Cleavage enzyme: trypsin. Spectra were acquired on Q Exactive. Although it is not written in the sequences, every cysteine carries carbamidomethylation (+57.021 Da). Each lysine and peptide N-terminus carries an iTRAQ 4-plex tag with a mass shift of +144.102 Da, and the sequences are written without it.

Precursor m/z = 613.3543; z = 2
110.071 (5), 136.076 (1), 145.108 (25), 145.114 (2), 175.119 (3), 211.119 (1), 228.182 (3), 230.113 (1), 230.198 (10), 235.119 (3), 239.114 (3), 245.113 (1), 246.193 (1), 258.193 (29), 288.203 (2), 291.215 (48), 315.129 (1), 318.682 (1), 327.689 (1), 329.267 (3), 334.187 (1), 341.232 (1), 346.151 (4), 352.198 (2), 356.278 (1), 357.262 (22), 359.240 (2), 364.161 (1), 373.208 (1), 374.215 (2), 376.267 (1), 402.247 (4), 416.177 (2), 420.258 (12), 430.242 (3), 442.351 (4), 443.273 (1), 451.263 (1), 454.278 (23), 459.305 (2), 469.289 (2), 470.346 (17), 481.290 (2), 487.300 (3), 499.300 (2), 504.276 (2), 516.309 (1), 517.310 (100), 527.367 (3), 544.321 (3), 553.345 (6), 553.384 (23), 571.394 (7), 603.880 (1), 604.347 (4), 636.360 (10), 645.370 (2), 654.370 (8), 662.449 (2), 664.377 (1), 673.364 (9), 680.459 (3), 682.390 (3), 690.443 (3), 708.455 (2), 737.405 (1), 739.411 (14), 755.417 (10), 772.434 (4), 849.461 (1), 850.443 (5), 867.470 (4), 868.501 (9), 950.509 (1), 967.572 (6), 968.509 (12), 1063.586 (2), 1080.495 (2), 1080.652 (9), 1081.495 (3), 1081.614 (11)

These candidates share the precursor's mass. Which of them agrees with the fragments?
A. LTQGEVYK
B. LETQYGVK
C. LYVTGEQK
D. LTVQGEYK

A

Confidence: 0.99
Peak identities: 291.215 y1, 258.193 b1, 145.108 whole tag, 454.278 y2, 739.411 y5, 968.509 y7, 230.198 a1, 673.364 b5, 553.345 y3, 850.443 y6-NH3, 867.470 y6, 604.347 p-H2O^2+, 772.434 b6, 487.300 b3, 544.321 b4, 682.390 y4, 359.240 b2, 645.370 a5, 469.289 b3-H2O, 416.177 internal-TQGE, 459.305 a3, 849.461 y6-H2O, 136.076 Imm-Y, 341.232 b2-H2O, 664.377 y4-H2O, 315.129 internal-QGE, 950.509 y7-H2O